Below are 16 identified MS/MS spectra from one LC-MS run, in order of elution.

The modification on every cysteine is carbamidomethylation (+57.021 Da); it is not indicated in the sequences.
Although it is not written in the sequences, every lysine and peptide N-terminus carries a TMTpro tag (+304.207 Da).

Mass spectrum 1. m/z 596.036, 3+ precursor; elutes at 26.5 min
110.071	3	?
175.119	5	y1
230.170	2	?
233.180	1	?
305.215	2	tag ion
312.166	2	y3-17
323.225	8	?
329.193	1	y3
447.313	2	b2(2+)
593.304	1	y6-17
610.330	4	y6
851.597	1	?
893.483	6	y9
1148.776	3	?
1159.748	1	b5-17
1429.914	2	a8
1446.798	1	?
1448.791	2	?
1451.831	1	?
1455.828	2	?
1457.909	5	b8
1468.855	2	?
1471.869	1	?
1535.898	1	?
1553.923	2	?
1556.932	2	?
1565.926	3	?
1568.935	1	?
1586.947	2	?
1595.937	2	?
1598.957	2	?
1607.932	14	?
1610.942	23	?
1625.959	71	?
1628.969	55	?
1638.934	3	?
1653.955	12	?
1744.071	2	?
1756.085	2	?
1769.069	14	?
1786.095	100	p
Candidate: KRPSVPPSPGR
Confidence in the match: good
Cleavages seen: 4 of 10
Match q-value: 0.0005
Taxon: Rattus norvegicus

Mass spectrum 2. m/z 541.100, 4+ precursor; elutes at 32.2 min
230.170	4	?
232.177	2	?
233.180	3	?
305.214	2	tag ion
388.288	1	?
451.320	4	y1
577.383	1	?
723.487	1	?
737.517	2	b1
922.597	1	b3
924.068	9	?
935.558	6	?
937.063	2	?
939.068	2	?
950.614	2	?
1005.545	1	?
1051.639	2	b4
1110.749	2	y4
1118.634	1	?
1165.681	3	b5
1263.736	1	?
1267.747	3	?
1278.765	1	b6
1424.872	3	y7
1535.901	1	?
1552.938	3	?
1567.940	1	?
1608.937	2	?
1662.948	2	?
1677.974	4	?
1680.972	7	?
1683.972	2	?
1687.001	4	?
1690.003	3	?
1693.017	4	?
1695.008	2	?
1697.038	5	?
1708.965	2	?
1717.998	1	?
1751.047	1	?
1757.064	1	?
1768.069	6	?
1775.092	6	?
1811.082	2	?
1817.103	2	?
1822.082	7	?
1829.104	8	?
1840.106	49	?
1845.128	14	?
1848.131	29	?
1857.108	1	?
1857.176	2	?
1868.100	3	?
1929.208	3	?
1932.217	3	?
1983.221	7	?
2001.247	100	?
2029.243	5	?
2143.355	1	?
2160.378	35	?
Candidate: KGQENLKK
Confidence in the match: good
Cleavages seen: 6 of 7
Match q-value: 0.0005

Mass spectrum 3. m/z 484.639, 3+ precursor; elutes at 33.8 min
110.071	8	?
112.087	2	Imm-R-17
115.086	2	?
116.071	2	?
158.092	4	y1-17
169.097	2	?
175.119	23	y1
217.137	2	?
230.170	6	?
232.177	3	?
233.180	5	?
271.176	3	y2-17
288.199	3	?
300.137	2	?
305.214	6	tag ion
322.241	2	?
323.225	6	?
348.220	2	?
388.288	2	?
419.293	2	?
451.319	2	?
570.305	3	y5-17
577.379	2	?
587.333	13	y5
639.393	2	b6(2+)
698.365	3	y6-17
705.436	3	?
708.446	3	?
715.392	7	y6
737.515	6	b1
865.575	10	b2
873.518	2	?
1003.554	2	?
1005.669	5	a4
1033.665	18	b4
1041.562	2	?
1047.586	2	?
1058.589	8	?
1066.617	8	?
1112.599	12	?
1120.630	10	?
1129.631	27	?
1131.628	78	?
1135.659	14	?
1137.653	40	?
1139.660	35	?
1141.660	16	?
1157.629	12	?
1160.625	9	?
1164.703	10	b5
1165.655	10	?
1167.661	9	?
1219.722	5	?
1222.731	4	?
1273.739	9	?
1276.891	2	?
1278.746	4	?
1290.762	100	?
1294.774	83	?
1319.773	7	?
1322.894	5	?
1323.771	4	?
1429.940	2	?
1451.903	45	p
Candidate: KQPAMLR
Confidence in the match: good
Cleavages seen: 5 of 6
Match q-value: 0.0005

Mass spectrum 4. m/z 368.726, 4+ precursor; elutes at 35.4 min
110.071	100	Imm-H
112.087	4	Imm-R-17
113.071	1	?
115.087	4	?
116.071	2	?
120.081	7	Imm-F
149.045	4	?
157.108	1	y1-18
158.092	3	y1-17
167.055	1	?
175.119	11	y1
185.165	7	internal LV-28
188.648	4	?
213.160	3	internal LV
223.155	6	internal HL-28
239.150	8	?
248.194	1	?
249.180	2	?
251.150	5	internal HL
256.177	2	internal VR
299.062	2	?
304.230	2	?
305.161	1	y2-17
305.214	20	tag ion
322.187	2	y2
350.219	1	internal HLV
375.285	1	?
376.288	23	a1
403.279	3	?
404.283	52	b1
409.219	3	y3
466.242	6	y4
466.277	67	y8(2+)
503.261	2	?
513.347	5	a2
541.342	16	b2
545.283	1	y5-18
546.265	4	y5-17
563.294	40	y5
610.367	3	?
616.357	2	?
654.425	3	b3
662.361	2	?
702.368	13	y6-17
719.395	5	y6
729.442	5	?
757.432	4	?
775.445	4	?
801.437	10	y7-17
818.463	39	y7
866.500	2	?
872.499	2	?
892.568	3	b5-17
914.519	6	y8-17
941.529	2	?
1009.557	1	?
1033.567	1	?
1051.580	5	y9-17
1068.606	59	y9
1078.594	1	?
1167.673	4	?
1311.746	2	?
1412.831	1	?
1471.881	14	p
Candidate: VHLVRPGSFR
Confidence in the match: firm
Cleavages seen: 9 of 9
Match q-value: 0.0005
Taxon: Rattus norvegicus

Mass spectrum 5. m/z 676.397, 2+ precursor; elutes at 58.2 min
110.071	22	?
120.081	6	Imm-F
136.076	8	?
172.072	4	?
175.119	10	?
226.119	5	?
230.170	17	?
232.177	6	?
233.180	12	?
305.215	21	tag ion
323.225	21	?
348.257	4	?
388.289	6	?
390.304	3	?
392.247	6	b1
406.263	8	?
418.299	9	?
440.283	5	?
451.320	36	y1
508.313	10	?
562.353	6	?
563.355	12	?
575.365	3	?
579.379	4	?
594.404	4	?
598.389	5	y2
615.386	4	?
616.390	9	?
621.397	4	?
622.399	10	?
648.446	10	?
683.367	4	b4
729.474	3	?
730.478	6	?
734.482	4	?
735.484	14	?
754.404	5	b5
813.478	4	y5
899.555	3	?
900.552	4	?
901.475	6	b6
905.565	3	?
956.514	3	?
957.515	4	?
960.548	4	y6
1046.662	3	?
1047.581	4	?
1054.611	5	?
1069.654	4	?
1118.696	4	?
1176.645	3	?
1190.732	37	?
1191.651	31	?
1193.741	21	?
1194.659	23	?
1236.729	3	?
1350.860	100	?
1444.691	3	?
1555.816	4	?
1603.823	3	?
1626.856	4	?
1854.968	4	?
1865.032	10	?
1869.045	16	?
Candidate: SFGSAFK
Confidence in the match: good
Cleavages seen: 5 of 6
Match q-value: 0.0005
Taxon: Rattus norvegicus

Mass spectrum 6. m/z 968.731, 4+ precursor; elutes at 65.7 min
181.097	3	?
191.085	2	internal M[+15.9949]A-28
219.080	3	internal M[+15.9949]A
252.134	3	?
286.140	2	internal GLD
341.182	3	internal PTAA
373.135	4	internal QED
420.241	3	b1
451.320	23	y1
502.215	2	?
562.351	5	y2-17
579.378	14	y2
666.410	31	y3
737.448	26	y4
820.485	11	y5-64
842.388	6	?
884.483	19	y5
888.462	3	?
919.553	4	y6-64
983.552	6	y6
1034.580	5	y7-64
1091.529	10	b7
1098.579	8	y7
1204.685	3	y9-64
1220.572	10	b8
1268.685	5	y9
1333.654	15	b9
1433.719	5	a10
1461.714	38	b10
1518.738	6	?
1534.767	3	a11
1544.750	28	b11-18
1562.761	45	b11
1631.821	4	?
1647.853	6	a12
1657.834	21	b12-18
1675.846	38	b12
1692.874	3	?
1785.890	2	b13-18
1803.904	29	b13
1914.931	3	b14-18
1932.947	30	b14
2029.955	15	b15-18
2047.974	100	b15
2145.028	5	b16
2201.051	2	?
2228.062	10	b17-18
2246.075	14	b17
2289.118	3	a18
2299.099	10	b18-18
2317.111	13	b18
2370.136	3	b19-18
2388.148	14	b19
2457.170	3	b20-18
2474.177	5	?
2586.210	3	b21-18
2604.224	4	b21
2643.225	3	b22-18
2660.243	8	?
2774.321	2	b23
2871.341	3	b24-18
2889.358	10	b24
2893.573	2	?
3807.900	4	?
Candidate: DRPSESDELQTIQEDPTAASEGLDVM[+15.9949]ASQK
Confidence in the match: firm
Cleavages seen: 22 of 29
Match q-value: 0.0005
Taxon: Rattus norvegicus

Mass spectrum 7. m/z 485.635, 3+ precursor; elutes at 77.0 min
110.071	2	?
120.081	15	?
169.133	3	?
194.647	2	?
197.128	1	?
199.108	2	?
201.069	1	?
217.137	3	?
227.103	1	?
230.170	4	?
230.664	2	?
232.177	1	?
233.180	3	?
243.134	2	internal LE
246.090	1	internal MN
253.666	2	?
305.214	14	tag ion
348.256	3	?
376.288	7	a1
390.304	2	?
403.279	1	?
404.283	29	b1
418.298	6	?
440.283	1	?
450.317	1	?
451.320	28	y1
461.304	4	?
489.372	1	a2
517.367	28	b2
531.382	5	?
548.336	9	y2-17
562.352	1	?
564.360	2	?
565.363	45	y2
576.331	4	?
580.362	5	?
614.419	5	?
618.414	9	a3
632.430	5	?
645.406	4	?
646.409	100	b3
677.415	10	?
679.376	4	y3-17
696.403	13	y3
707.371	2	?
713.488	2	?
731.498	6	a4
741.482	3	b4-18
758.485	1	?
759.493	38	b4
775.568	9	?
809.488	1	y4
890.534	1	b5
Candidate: VLELMNK
Confidence in the match: firm
Cleavages seen: 6 of 6
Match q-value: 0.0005
Taxon: Rattus norvegicus

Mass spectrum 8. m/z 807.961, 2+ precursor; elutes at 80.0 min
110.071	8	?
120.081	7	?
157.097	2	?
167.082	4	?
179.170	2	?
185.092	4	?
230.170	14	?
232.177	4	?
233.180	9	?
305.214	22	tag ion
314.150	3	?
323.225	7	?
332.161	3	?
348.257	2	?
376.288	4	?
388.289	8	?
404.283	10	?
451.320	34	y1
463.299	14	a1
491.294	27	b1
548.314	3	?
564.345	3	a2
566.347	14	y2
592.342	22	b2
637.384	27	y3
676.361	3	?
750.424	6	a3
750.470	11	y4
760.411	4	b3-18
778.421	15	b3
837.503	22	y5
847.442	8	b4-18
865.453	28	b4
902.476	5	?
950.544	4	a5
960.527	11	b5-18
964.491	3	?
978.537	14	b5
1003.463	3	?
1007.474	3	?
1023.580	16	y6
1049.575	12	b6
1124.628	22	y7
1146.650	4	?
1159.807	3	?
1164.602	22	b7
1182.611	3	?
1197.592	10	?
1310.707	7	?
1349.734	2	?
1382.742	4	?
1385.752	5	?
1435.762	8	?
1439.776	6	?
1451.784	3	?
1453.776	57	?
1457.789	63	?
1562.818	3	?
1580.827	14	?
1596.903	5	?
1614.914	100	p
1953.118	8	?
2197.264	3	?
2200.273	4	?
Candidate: WTWSIADK
Confidence in the match: firm
Cleavages seen: 7 of 7
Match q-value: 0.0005

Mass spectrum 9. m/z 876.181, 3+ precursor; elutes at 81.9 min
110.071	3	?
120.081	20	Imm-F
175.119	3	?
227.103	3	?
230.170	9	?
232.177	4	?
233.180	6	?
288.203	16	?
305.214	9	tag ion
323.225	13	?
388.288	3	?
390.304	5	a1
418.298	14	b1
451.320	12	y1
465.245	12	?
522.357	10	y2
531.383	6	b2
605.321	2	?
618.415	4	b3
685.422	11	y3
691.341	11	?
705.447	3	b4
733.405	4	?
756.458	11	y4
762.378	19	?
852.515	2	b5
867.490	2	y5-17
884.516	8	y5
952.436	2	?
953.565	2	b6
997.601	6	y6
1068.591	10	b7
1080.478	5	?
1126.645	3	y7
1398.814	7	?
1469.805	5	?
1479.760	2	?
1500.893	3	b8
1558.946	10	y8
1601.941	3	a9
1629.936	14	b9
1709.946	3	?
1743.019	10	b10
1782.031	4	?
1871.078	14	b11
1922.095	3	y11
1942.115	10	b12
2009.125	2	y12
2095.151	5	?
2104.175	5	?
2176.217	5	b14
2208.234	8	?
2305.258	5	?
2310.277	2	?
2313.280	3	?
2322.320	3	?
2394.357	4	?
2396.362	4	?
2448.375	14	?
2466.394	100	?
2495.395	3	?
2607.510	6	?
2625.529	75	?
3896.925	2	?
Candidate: ILSSFTDKELQAYAK
Confidence in the match: firm
Cleavages seen: 14 of 14
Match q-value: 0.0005

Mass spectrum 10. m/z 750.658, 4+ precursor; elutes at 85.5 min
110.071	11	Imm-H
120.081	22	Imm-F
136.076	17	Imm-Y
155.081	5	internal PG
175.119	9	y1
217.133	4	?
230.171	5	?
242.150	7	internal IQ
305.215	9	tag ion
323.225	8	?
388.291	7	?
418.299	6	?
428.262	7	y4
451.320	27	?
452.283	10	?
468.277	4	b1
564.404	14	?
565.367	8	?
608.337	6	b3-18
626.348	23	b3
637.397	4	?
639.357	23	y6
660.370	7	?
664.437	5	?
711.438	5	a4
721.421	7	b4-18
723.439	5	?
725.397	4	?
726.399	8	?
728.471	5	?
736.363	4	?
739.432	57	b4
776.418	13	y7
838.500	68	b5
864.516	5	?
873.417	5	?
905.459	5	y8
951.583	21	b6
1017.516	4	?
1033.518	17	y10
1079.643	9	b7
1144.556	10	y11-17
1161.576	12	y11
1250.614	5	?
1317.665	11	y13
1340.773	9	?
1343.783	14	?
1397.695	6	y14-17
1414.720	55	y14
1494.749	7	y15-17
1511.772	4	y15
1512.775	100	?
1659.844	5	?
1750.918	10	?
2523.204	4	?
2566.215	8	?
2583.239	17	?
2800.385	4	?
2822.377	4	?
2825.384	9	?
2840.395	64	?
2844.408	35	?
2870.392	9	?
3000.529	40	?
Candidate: YGTIVIQYVFPPGVQGAEHPNPGVR
Confidence in the match: firm
Cleavages seen: 16 of 24
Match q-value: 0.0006
Taxon: Rattus norvegicus

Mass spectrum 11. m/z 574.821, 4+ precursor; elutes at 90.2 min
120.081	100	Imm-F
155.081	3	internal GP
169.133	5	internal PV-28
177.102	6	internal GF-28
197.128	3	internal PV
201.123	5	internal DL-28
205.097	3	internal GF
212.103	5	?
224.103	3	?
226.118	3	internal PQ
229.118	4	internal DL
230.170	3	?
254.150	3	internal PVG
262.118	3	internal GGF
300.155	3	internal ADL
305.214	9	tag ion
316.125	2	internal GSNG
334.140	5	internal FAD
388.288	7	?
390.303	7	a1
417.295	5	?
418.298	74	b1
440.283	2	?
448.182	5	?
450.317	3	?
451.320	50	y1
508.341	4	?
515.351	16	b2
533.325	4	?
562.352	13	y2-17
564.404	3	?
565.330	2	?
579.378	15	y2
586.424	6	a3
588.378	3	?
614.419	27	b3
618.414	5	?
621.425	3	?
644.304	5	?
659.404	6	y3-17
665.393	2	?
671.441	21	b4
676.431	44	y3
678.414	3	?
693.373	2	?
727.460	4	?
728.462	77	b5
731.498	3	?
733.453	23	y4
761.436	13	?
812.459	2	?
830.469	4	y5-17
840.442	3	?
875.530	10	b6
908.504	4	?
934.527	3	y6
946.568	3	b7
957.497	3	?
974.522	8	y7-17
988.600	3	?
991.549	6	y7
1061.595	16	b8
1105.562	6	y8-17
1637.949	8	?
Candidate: LPVGGFADLMGSNGPQK
Confidence in the match: firm
Cleavages seen: 14 of 16
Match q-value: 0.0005
Taxon: Rattus norvegicus

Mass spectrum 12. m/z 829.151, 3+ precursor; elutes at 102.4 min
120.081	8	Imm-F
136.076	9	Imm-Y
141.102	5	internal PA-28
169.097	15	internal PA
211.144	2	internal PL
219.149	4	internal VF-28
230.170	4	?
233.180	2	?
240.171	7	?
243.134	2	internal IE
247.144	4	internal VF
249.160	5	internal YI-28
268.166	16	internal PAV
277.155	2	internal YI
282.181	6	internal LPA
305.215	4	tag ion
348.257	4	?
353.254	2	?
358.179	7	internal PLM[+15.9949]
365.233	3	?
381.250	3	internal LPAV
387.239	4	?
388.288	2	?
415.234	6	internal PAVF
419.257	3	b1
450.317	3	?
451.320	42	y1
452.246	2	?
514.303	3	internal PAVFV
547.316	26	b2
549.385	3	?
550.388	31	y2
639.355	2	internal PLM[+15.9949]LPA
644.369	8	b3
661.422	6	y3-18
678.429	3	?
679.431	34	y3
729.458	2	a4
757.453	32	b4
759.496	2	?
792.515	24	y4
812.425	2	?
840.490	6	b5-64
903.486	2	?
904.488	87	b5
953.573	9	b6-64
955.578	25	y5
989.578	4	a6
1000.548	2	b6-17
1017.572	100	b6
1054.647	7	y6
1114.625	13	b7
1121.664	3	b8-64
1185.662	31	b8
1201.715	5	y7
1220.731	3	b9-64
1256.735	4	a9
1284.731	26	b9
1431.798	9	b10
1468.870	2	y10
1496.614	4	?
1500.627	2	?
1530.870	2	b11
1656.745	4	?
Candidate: NQPLM[+15.9949]LPAVFVYIEVK
Confidence in the match: firm
Cleavages seen: 15 of 15
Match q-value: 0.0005
Taxon: Rattus norvegicus

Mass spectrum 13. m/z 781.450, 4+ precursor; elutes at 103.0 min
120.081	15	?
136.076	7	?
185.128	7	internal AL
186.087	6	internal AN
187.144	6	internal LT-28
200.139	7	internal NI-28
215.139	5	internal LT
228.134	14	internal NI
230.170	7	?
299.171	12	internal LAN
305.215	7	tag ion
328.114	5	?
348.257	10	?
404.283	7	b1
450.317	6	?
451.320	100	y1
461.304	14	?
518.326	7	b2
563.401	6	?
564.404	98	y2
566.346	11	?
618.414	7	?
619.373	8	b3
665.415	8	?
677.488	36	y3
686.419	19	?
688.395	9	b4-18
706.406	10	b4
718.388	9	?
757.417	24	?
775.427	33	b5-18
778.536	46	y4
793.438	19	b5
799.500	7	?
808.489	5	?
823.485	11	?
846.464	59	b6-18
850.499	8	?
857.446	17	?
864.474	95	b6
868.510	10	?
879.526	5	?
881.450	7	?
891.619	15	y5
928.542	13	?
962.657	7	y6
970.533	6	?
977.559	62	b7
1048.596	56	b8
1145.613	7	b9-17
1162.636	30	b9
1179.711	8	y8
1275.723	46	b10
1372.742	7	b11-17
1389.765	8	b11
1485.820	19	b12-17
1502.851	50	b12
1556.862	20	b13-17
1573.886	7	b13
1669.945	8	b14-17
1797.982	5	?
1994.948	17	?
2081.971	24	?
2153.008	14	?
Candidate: VNTSSALANINLALEQGCALTLLK
Confidence in the match: firm
Cleavages seen: 20 of 23
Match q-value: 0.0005
Taxon: Rattus norvegicus

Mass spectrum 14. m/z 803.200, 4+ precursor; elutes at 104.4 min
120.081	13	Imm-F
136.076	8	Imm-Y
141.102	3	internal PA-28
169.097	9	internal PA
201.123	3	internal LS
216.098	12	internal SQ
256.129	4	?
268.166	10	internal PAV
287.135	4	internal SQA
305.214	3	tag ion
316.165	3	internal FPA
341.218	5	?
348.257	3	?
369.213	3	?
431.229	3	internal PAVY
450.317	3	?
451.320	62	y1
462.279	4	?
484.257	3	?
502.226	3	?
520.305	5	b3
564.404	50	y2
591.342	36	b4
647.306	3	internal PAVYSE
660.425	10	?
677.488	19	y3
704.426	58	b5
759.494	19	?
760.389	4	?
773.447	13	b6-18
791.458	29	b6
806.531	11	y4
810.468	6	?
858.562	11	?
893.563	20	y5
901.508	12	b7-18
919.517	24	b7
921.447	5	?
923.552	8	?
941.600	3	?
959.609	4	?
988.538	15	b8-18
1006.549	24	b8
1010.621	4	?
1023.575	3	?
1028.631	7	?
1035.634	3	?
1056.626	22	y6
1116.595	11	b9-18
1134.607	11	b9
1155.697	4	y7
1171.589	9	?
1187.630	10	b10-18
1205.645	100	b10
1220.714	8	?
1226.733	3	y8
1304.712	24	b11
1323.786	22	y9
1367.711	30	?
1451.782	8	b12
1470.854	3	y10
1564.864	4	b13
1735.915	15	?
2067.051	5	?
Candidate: GTGALSQSQAVFLSSFPAVYSELLK selected as M+1
Confidence in the match: good
Cleavages seen: 21 of 24

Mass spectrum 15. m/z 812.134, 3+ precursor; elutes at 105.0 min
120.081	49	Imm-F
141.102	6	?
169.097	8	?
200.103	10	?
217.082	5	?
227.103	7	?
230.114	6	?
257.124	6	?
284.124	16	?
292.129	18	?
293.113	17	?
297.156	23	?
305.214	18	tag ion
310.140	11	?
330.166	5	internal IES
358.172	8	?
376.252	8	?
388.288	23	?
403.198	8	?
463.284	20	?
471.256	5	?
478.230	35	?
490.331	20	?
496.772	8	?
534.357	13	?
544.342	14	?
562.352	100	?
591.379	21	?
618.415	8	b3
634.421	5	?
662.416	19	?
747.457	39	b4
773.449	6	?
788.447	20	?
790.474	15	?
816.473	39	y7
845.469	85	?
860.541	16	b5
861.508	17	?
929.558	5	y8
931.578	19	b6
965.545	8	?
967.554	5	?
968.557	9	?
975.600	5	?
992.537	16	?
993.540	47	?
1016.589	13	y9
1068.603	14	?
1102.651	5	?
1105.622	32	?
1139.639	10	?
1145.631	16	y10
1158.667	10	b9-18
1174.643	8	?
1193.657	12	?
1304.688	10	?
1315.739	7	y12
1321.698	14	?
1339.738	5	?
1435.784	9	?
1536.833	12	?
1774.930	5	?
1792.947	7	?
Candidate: SIIEIASTGIESLPVNFALR
Confidence in the match: firm
Cleavages seen: 9 of 19
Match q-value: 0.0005
Taxon: Rattus norvegicus

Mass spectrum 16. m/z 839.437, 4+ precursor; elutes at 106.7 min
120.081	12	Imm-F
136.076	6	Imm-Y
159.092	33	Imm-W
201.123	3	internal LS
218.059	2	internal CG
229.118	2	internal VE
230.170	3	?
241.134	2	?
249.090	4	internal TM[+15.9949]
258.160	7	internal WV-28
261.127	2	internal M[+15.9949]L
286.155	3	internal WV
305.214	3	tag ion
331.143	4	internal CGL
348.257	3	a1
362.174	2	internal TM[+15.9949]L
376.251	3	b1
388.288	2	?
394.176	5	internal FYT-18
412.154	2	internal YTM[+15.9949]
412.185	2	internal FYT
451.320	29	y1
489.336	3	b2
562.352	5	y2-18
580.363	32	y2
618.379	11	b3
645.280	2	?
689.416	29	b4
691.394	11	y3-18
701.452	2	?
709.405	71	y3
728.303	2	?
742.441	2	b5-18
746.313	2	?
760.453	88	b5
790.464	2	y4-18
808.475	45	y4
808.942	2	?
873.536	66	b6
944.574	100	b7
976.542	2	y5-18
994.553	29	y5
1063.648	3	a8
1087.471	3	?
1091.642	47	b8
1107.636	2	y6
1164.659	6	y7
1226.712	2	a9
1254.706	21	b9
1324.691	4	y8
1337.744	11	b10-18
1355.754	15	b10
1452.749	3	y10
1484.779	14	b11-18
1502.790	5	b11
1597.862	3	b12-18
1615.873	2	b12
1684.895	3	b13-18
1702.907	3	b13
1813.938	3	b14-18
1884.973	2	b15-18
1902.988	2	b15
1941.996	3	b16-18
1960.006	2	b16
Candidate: ALEAALAFYTM[+15.9949]LSEAGACGLWVEEK
Confidence in the match: firm
Cleavages seen: 23 of 24
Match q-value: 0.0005
Taxon: Rattus norvegicus

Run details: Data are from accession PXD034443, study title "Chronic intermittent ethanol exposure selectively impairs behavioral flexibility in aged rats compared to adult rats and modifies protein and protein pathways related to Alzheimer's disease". Species of origin: Rattus norvegicus. Sample details: material: hippocampus; time: aged (70 weeks old at start); tmt mix: ethanol gavage and water gavage rats; fraction: 5. Digested with trypsin. Measurements were performed with Q Exactive HF as the instrument.